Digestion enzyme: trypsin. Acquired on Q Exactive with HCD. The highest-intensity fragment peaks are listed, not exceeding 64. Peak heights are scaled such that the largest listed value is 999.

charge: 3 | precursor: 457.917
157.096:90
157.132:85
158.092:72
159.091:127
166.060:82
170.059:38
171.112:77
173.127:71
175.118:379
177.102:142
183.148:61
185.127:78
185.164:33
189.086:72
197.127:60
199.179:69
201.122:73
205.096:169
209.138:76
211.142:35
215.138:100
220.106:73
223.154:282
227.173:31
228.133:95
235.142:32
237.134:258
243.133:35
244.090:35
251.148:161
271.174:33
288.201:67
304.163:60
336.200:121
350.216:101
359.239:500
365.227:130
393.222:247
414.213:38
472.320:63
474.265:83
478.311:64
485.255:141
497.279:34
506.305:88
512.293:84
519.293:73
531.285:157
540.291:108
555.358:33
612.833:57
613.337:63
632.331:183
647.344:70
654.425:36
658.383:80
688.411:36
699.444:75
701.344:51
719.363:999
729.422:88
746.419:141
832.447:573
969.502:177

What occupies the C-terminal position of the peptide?
Arginine, i.e. R.

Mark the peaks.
{"175.118": "y1 +R", "288.201": "y2 +L", "359.239": "y3 +A", "474.265": "y4 +D", "531.285": "y5 +G", "632.331": "y6 +T", "719.363": "y7 +S", "832.447": "y8 +I", "969.502": "y9 +H", "485.255": "y9++", "612.833": "y12++ +GVV", "205.096": "b2 +FG", "304.163": "b3 +V", "540.291": "b5 +VH", "158.092": "y1-NH3", "271.174": "y2-NH3", "177.102": "a2", "512.293": "a5", "157.096": "int GV", "157.132": "int AL-CO", "173.127": "int IS-CO", "185.127": "int AL", "189.086": "int ST", "201.122": "int IS", "209.138": "int VH-CO", "223.154": "int HI-CO", "237.134": "int VH", "244.090": "int GDA", "251.148": "int HI", "336.200": "int VVH", "350.216": "int VHI", "393.222": "int GVVH", "613.337": "y12++ isotope"}

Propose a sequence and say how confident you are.
FGVVHISTGDALR (confidence 99%)

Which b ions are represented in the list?
b2, b3 and b5.

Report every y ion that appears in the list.
y1, y2, y3, y4, y5, y6, y7, y8, y9 and y12.

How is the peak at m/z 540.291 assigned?
The signal at m/z 540.291 corresponds to b5, namely the first 5 residues (FGVVH), charge 1+.

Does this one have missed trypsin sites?
None.